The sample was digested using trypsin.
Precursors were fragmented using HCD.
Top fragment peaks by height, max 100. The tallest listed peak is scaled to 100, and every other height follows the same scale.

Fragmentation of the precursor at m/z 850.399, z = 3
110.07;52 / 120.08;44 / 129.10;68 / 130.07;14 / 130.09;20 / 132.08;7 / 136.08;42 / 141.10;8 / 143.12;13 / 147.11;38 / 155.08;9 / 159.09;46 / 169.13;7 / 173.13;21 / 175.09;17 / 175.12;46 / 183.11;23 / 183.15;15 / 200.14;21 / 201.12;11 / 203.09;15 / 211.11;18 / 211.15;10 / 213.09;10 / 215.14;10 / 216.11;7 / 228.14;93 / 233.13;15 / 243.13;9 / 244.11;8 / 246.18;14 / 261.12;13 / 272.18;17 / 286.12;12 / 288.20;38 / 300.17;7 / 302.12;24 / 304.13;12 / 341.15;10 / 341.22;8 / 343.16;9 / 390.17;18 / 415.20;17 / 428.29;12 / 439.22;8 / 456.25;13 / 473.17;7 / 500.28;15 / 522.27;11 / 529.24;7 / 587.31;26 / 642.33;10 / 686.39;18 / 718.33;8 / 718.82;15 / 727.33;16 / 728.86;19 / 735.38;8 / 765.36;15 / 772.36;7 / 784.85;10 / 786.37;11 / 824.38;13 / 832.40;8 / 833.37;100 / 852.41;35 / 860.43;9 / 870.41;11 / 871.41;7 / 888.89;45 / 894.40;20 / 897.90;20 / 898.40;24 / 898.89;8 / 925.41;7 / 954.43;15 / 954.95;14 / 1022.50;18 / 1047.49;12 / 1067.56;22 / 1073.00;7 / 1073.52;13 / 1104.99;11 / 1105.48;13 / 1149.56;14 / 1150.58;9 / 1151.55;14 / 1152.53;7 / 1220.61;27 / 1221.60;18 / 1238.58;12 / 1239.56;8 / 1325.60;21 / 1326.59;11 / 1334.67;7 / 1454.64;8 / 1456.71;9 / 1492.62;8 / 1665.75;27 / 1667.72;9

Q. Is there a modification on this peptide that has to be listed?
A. Negative.

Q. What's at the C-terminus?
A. Residue: arginine (R).

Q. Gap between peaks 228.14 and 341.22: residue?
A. Gap of 113.08 observed, consistent with residue mass 113.08 for leucine or isoleucine (L/I).

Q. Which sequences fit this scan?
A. LNLDWIEPDQSSEKENEAFER
Posterior probability: 0.99

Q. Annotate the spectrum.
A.
* 120.08 = F immonium
* 159.09 = W immonium
* 175.12 = y1
* 200.14 = a2
* 211.11 = b2-NH3
* 228.14 = b2
* 341.15 = internal-PDQ
* 341.22 = b3
* 343.16 = internal-NLD
* 415.20 = internal-LDW
* 439.22 = b4-NH3
* 456.25 = b4
* 522.27 = y4
* 529.24 = internal-NLDW
* 642.33 = b5
* 718.33 = y12-H2O++
* 718.82 = y12-NH3++
* 727.33 = y12++
* 765.36 = y6
* 784.85 = y13++
* 824.38 = y14-H2O++
* 833.37 = y14++
* 888.89 = y15-H2O++
* 894.40 = y7
* 897.90 = y15++
* 898.40 = y15++ iso1
* 954.43 = y16++
* 1022.50 = y8
* 1047.49 = y17++
* 1104.99 = y18++
* 1151.55 = y9
* 1152.53 = y19-H2O++
* 1238.58 = y10
* 1325.60 = y11
* 1665.75 = y14

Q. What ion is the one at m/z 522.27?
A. The peak at m/z 522.27 is the ion y4, which here means the last 4 residues (AFER), charge 1+.

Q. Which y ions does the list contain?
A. y1, y4, y6, y7, y8, y9, y10, y11, y12, y13, y14, y15, y16, y17 and y18.

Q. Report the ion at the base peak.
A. m/z 833.37, ion y14++, the last 14 residues (PDQSSEKENEAFER), charge 2+.